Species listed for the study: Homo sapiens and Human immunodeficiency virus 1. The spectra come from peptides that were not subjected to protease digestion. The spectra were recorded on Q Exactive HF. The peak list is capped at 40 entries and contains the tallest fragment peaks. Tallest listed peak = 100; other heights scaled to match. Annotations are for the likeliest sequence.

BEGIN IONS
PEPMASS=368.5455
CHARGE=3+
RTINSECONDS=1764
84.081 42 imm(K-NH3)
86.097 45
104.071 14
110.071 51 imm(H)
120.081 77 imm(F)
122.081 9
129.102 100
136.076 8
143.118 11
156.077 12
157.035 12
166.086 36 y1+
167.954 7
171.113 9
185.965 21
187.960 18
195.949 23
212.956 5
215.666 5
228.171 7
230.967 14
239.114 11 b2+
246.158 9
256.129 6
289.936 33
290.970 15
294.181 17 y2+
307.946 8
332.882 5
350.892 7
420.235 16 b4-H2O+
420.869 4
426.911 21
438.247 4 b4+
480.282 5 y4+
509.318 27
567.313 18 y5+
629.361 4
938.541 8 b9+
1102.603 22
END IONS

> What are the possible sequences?
HTKAVSSVKF 0.99

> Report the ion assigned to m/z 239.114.
The ion b2+ accounts for m/z 239.114: the first 2 residues (HT), charge 1+.

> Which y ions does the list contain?
y1, y2, y4 and y5.

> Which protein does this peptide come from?
WD repeat-containing protein 5 (WDR5, P61964, Homo sapiens), residues 44 to 53.

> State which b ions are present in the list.
b2, b4 and b9.